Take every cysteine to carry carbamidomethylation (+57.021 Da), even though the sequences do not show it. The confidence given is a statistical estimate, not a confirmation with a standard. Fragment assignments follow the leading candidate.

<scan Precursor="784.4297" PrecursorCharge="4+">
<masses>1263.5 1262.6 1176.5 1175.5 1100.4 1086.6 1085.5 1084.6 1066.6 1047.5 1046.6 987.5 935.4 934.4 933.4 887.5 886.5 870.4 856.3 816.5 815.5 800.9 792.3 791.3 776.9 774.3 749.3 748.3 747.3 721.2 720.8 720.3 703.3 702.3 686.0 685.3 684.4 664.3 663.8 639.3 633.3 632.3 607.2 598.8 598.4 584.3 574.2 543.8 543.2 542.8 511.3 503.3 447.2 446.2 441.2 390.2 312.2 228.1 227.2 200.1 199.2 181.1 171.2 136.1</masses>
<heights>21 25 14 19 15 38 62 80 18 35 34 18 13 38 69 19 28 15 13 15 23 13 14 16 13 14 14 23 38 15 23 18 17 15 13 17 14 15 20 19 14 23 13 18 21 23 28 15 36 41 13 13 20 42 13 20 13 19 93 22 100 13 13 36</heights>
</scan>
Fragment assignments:
  199.2 a2
  227.2 b2
  312.2 a3
  446.2 y4
  542.8 y10 2+
  574.2 y5
  684.4 y6-H2O
  685.3 y6-NH3
  702.3 y6
  776.9 b13 2+
  815.5 y7
  816.5 y7 M+1
  886.5 y8
  887.5 y8 M+1
  987.5 y9
  1066.6 y10-H2O
  1084.6 y10
  1085.5 y10 M+1
Proposed peptide: IILPTLEELERDENLGSQPTALQKPTTK (probable)
Elemental formula: C137H232N36O47; Intensity explained: 40%; Backbone bonds with an ion: 9 of 27; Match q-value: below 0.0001; Protein's organism: Trichodesmium erythraeum; Observed mass: 3133.690 Da

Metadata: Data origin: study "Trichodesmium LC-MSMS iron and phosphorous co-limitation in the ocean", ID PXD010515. Organism(s): Trichodesmium erythraeum IMS101. The sample: strain: IMS101. The protein sample was treated with trypsin for digestion. Data acquired on Orbitrap Fusion. Fragment masses are of low resolution, good to about 0.5 m/z.